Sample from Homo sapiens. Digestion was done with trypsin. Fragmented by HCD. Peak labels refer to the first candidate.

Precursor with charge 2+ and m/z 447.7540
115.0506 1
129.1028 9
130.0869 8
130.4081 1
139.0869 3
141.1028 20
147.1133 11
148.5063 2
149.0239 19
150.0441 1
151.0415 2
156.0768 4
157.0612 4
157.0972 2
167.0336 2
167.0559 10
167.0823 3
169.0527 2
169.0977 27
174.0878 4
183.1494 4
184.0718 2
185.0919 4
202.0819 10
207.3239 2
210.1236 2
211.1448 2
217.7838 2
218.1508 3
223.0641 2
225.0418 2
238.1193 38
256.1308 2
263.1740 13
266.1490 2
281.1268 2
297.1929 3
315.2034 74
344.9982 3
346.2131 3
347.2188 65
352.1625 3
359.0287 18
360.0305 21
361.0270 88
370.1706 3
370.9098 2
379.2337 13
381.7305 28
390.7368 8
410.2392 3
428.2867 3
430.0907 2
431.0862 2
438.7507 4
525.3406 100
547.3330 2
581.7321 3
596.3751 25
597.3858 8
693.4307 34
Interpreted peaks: 147.1133 = y(1)+, 218.1508 = y(2)+, 315.2034 = y(3)+, 428.2867 = y(4)+, 525.3406 = y(5)+, 263.1740 = y(5)++, 596.3751 = y(6)+, 693.4307 = y(7)+, 347.2188 = y(7)++, 390.7368 = y(8)++, 115.0506 = b(2)+, 202.0819 = b(3)+, 370.1706 = b(5)+, 129.1028 = y(1)-H2O+, 130.0869 = y(1)-NH3+, 297.1929 = y(3)-H2O+, 381.7305 = y(8)-H2O++, 410.2392 = y(9)-H2O++, 184.0718 = b(3)-H2O+, 281.1268 = b(4)-H2O+, 352.1625 = b(5)-H2O+, 174.0878 = a(3)+, 438.7507 = p-H2O++, 141.1028 = int(PA-CO), 157.0972 = int(SP-CO), 167.0823 = int(SP-H2O), 169.0977 = int(PA), 183.1494 = int(PL-CO), 185.0919 = int(SP), 211.1448 = int(PL), 238.1193 = int(SPA-H2O), 256.1308 = int(SPA), 266.1490 = int(PAP), 379.2337 = int(PAPL)
First choice: GGSPAPLPAK 99%
Mods: none
Elemental formula: C40H67N11O12
Calculated mass: 893.4971 Da
Bonds covered: 8 of 9
Species: Homo sapiens
Stretches of unproven order: none